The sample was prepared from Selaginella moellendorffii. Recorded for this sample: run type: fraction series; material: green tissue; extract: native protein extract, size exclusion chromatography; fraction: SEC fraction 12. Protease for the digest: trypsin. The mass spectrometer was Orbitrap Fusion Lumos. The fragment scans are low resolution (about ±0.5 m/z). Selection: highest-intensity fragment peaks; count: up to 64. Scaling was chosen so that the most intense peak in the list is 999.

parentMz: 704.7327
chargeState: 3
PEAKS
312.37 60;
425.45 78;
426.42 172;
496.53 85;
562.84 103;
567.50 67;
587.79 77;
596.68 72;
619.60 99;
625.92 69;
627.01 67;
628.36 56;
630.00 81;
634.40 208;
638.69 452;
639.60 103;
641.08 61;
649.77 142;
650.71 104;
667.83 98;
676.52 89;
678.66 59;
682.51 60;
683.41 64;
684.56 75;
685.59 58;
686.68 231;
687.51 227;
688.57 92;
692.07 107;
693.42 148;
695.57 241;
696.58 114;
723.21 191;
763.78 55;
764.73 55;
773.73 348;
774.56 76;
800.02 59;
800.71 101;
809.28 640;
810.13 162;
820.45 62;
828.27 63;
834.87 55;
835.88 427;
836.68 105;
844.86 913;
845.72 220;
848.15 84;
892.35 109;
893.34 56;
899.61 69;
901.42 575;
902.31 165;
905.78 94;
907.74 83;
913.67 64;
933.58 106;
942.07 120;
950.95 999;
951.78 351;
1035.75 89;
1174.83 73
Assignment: VIVLAATNRPFDLDEAVIR (0.99)
Modifications: none
Calculated monoisotopic mass: 2111.1739 Da
Precursor mass error: +1.1 ppm
Intensity explained: 44%
Measured neutral mass: 2111.176 Da
Order taken from the database: V1-I2, N8-R9, F11-D12, L13-E15, A16-R19
Peak identities:
mz,ion
312.37,b3
425.45,b4
496.53,b5
567.50,b6
587.79,y10^2
634.40,y17^3
649.77,b12^2
723.21,y12^2
773.73,y13^2
800.02,y14-H2O^2
809.28,y14^2
828.27,b15^2
844.86,y15^2
901.42,y16^2
950.95,y17^2
1035.75,b10